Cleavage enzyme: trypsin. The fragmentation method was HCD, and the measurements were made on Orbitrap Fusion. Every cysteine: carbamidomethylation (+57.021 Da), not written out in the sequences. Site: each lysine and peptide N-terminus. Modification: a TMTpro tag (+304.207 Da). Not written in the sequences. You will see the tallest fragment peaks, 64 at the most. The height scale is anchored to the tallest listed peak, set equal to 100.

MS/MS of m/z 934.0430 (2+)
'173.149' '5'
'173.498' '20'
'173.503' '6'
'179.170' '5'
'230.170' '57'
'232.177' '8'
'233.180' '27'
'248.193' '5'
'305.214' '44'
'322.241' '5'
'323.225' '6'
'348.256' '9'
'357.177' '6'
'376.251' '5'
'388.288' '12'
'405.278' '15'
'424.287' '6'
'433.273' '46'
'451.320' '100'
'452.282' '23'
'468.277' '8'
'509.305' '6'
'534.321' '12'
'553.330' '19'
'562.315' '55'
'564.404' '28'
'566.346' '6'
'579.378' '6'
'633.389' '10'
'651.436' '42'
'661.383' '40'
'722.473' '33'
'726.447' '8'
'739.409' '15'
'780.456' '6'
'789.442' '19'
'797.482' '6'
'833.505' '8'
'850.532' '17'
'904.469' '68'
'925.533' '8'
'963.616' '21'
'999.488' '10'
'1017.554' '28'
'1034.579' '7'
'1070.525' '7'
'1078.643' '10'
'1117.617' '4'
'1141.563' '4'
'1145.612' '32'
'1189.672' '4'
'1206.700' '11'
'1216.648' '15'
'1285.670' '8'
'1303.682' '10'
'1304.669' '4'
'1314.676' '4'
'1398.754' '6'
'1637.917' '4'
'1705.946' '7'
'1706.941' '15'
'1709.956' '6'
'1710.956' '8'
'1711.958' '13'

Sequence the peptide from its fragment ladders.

The precursor ion (m/z 934.0430, charge 2+) has a neutral mass of 1866.071 Da.

y series, C-terminal residue first, counted from water plus a proton (19.018):
y1 451.320: +432.302 = K(+304.21)
y2 564.404: +113.084 = L/I
y3 651.436: +87.032 = S
y4 722.473: +71.037 = A
y5 850.532: +128.059 = Q
y6 963.616: +113.084 = L/I
y7 1078.643: +115.027 = D
y8 1206.700: +128.057 = Q
Step from the last y ion to MH+: 660.38 = a gap (residues unknown)

Start at 1.007 (a proton) and follow the b series from the N-terminus:
b1 433.273: +432.266 = Q with the terminal +304.21
b2 562.315: +129.042 = E
b3 661.383: +99.068 = V
b4 789.442: +128.059 = Q
b5 904.469: +115.027 = D
b6 1017.554: +113.085 = L/I
b7 1145.612: +128.058 = Q
b8 1216.648: +71.036 = A
b9 1303.682: +87.034 = S
From the final b ion to the full peptide (MH+, water subtracted): 545.39 = a gap that fits K(+304.21) + L/I (order open)

The peptide that matches is QEVQDLQASLK, with a calculated mass of 1866.071 Da. Note that the steps do not separate L from I.

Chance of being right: 99%
What each peak is:
y(1)	451.320
b(5)	904.469
b(2)	562.315
b(1)	433.273
tag ion	305.214
y(3)	651.436
b(3)	661.383
y(4)	722.473
b(7)	1145.612
y(2)	564.404
b(6)	1017.554
y(6)	963.616
b(4)	789.442
y(5)	850.532
b(8)	1216.648
a(1)	405.278
a(2)	534.321
y(8)	1206.700
a(3)	633.389
y(7)	1078.643
b(9)	1303.682
precursor-NH3 2+	925.533
b(9)-H2O	1285.670
y(5)-NH3	833.505
int EVQ	357.177
b(10)-H2O	1398.754
y(8)-NH3	1189.672
a(7)	1117.617